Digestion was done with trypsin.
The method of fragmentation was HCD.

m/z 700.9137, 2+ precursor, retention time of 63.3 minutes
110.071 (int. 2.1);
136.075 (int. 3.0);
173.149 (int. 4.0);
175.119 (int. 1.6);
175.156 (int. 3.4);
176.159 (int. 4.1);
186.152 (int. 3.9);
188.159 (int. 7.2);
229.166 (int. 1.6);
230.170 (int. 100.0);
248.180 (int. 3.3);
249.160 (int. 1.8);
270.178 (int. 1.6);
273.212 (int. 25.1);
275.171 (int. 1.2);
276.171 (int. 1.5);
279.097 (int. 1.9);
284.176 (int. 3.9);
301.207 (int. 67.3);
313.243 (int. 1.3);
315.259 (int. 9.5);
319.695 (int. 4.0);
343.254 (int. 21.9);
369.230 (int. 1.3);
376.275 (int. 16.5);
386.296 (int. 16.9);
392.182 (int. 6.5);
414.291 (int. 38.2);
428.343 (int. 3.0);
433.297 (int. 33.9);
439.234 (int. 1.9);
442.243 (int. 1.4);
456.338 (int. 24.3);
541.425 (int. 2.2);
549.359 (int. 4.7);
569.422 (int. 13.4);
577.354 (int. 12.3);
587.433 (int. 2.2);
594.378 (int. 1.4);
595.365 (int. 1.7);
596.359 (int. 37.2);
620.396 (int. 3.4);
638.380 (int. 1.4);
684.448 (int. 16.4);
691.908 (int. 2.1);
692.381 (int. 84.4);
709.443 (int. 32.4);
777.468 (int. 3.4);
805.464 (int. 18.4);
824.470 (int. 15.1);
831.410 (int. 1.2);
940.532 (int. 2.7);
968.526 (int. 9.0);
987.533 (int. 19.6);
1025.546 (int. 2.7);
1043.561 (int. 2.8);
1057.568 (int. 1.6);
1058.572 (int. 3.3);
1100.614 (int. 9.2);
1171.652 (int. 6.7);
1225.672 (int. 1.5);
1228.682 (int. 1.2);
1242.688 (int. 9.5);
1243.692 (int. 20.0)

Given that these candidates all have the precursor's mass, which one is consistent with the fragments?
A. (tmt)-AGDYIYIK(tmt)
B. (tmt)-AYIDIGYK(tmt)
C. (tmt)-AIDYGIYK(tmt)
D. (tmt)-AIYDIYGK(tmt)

Candidate D.

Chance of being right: 99%
Peak labels:
ion	m/z
y_1	376.275
y_2	433.297
y_3	596.359
y_4	709.443
y_5	824.470
y_6	987.533
y_7	1100.614
b_1	301.207
b_2	414.291
b_3	577.354
b_4	692.381
b_5	805.464
b_6	968.526
b_7	1025.546
a_1	273.212
a_2	386.296
a_3	549.359
a_5	777.468
a_6	940.532
prec-H2O 2+	691.908
YD internal	279.097
IYD internal	392.182
Y immonium	136.075
intact tag	230.170